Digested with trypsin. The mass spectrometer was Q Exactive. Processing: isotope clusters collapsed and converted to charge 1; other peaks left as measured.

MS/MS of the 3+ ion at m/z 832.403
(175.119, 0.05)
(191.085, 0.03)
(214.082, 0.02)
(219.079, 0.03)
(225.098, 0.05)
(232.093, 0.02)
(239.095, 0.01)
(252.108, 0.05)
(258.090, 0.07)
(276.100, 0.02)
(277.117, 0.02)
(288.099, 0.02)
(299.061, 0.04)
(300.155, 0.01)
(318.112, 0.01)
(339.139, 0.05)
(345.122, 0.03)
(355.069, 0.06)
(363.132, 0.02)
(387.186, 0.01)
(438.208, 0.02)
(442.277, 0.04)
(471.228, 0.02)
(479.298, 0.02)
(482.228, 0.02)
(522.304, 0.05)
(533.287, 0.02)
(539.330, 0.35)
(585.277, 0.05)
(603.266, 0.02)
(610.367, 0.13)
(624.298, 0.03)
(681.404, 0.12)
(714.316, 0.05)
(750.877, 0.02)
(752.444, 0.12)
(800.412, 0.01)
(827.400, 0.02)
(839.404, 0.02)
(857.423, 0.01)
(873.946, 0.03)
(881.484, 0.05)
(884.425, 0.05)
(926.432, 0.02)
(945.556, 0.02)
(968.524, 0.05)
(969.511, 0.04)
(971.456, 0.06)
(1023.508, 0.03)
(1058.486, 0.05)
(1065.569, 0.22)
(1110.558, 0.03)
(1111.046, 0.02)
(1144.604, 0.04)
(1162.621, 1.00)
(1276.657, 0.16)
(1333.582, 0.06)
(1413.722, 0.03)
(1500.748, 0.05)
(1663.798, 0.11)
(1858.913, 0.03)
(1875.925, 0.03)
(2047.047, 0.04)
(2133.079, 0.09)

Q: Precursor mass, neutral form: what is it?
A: Taking the proton mass 1.00728 off the m/z and then multiplying by 3 gives 2494.187 Da.

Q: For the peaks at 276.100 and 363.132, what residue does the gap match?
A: Observed difference: 87.032. Matching residue: serine (S). Residue mass: 87.032.

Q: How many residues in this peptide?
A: The peptide has 25 residues.

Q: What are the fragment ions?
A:
y1	175.12
SM-CO internal	191.09
SSG-H2O internal	214.08
SM internal	219.08
SH internal	225.10
SSG internal	232.09
HN internal	252.11
b3-H2O	258.09
b3	276.10
EF internal	277.12
GLE internal	300.16
SHN internal	339.14
b4-H2O	345.12
b4	363.13
SGLE internal	387.19
VSHN internal	438.21
y4	442.28
y5-NH3	522.30
y11++	533.29
y5	539.33
y6	610.37
y7	681.40
y15++	750.88
y8	752.44
y16++	800.41
y17++	873.95
y9	881.48
y10	968.52
y20++	1023.51
y11	1065.57
y22++	1110.56
y12-H2O	1144.60
y12	1162.62
y13	1276.66
b13	1333.58
y14	1413.72
y15	1500.75
y18-NH3	1858.91
y18	1875.93
y21	2133.08

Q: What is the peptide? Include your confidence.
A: GSMSSGLEFVSHNPPSEAAAPPVAR (99%)